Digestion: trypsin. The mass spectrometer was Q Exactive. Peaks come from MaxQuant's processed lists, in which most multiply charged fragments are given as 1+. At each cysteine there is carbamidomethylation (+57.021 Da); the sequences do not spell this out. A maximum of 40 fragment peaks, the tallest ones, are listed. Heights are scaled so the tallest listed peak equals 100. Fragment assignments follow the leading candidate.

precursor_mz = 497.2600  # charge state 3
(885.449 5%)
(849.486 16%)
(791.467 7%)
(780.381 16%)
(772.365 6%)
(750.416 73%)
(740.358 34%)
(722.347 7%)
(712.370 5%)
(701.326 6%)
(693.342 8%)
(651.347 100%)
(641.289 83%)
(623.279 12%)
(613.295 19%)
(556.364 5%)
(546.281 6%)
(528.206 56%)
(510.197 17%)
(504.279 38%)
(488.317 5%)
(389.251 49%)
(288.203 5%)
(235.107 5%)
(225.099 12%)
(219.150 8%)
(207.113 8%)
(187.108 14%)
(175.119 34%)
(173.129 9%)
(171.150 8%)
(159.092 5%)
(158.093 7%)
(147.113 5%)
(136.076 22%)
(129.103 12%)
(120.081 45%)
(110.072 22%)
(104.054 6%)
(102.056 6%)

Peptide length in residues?
Number of residues: 13.

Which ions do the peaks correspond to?
102.056 imm(E), 110.072 imm(H), 120.081 imm(F), 158.093 y1-NH3, 175.119 y1, 225.099 b2, 288.203 y2, 389.251 y3, 504.279 y4, 510.197 b5-H2O, 528.206 b5, 613.295 a6, 623.279 b6-H2O, 641.289 b6, 651.347 y5, 722.347 b7-H2O, 740.358 b7, 750.416 y6, 849.486 y7

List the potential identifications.
HSSSEIVVFDTLR - 99%

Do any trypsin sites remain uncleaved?
Missed sites: 0.

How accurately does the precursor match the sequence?
m/z (calc) = 497.2597; error = +0.6 ppm.

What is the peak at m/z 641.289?
The annotation at m/z 641.289 is b6, which stands for the first 6 residues (HSSSEI), charge 1+.

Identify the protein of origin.
Coatomer subunit gamma (Tb11.01.3740, Q382Z1), residues 259 to 271.